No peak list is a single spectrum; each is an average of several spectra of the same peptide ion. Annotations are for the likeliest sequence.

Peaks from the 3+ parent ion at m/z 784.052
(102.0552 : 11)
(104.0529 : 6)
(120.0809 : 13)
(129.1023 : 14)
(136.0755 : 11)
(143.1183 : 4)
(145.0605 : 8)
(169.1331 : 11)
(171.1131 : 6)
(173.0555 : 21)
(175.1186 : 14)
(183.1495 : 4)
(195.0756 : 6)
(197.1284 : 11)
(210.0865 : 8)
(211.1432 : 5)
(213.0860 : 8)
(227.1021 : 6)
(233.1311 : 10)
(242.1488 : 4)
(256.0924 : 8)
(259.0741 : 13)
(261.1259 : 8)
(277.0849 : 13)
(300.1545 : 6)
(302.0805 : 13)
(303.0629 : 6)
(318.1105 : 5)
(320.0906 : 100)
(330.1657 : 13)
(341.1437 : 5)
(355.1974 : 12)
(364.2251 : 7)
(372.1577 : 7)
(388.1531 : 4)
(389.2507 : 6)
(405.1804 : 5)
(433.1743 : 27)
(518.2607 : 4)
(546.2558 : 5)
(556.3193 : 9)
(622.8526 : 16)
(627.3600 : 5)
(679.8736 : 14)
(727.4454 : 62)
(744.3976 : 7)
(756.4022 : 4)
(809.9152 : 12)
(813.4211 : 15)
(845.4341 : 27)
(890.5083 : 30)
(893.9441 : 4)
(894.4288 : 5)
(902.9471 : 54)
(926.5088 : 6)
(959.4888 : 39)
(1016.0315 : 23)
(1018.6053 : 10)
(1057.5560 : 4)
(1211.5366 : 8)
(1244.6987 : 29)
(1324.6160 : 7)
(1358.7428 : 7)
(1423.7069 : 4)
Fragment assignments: [(175.12, "y1"), (389.25, "y3"), (727.45, "y6"), (364.23, "y6++"), (890.51, "y7"), (1018.61, "y8"), (1244.70, "y10"), (622.85, "y10++"), (1358.74, "y11"), (679.87, "y11++"), (744.40, "y12++"), (809.92, "y13++"), (845.43, "y14++"), (902.95, "y15++"), (959.49, "y16++"), (1016.03, "y17++"), (173.06, "b1"), (320.09, "b2"), (433.17, "b3"), (546.26, "b4"), (893.94, "y15-H2O++"), (894.43, "y15-NH3++"), (256.09, "b2-CH4SO"), (302.08, "b2-H2O"), (145.06, "a1"), (405.18, "a3"), (518.26, "a4"), (227.10, "int PE"), (233.13, "int M(+15.99)L-CO"), (242.15, "int QL"), (261.13, "int M(+15.99)L"), (300.15, "int LDA"), (318.11, "int DAM"), (341.14, "int ENP"), (355.20, "int PEK"), (102.06, "imm E"), (104.05, "imm M"), (136.08, "imm Y")]
Leading candidate: (+43.01)-EM(+15.99)LLDAMENPEKYPQLTIR [confident, 99%]
Chemical formula: C101H164N26O34S2 | Monoisotopic mass: 2349.1345 Da | Intensity explained: 75% | Cleavages seen: 14 of 18 | Taxon: Escherichia coli | Residues whose order the peaks leave open: P10-E11, P14-L16, T17-I18

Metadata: The origin of the sample is Escherichia coli. The fragments were produced by HCD.